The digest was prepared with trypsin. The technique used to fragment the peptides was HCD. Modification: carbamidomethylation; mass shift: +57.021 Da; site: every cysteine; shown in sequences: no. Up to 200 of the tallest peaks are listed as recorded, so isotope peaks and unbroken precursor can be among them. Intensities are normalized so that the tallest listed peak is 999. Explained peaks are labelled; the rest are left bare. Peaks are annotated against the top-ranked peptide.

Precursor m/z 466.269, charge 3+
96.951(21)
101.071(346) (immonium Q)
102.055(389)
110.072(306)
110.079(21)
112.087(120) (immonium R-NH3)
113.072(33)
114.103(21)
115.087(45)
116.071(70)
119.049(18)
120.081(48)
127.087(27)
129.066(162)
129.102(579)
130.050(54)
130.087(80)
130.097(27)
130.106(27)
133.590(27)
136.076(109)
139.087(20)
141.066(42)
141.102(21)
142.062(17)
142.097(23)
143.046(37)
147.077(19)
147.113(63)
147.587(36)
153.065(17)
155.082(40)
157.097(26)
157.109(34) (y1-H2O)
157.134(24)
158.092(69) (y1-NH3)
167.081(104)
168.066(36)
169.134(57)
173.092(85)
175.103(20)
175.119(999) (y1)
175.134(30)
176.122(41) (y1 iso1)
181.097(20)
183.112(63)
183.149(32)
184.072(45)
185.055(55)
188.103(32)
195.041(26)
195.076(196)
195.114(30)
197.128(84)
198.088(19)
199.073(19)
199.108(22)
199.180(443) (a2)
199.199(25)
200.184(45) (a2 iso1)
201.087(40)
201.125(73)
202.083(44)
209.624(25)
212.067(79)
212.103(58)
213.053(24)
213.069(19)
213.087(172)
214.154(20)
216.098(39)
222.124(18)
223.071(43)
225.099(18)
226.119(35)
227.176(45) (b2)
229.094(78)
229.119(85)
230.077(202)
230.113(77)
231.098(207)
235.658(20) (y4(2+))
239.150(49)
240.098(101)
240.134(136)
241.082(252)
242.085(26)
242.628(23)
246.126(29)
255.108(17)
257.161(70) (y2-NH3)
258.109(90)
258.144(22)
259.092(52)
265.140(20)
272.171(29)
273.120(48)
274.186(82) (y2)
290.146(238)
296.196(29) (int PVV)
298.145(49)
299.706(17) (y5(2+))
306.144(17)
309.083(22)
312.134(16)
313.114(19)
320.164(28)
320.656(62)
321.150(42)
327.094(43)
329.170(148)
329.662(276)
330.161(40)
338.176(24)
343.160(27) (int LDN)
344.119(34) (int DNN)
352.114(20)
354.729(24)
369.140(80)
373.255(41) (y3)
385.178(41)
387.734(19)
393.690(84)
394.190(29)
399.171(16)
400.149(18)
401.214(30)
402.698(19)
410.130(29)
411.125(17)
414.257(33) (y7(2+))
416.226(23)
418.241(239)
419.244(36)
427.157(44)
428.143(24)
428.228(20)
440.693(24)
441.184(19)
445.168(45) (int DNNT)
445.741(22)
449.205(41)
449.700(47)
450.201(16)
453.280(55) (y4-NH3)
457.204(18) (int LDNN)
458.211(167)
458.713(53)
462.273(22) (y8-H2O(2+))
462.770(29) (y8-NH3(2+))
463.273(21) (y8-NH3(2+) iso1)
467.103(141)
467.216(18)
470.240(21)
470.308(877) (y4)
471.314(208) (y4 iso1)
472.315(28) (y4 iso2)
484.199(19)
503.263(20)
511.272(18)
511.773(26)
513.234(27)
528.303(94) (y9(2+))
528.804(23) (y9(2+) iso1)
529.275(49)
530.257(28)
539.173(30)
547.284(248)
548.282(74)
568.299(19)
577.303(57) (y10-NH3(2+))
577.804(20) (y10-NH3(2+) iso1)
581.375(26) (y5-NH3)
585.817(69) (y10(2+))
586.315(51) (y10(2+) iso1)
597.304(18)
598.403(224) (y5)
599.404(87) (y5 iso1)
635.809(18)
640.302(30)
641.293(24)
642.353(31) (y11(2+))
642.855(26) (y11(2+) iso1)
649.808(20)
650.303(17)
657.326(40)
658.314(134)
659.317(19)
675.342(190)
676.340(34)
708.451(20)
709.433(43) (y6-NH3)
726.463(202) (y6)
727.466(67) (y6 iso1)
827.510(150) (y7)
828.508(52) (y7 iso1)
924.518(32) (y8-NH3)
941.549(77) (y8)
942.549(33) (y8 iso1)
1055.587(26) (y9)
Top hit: ILDNNTQKPVVR
Confidence: near certain
Share of listed intensity explained: 36%
Cleavages seen: 11 of 11
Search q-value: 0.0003
Order not fixed by the main ion series: none